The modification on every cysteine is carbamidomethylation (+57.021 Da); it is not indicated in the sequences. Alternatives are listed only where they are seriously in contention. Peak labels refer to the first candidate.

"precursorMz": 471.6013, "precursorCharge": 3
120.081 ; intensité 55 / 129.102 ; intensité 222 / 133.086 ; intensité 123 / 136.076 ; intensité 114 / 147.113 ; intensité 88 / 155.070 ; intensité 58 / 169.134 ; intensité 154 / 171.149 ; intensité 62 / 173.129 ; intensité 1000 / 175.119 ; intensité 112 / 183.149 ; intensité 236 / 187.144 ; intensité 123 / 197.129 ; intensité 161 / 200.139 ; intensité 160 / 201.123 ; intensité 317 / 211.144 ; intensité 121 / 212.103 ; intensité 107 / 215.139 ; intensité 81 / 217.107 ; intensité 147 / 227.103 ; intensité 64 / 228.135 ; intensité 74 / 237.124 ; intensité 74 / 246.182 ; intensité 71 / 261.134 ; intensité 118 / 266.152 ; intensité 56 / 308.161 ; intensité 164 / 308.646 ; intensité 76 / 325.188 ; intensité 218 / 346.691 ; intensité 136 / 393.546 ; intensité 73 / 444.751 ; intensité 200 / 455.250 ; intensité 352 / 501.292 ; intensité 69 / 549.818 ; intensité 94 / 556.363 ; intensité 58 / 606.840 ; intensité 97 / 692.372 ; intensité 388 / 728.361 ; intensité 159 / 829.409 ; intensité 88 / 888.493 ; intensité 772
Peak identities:
136.08 → imm. Y
169.13 → internal PV-CO
173.13 → a2+
175.12 → y1+
183.15 → internal PL-CO
197.13 → internal PV
201.12 → b2+
211.14 → internal PL
212.10 → internal NP
227.10 → internal PE
325.19 → internal NPL
346.69 → y5++
444.75 → y7++
501.29 → y8++
549.82 → y9++
606.84 → y10++
692.37 → y5+
888.49 → y7+
Sequence: TVNPLPVPEKYR, very strong
Modifications: none; Chemical formula: C65H105N17O18; Monoisotopic mass: 1411.7823 Da; Precursor mass error: -0.2 ppm; Bond coverage: 6 of 11; From protein: Centrosomal protein of 72 kDa (Cep72, Q9D3R3); Residues: 320-331; Species: Mus musculus; Neutral mass: 1411.782 Da; Order taken from the database: T1-V2, P6-V7, P8-Y11

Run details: Sample origin: Mus musculus. Sample details: material: chromatoid body from testis; genotype: Smg6 germ-cell conditional knockout (Ngn3-Cre); extract: DDX4 immunoprecipitation (chromatoid body isolation). Proteins were subjected to digestion with trypsin. Instrument: LTQ Orbitrap Elite, HCD.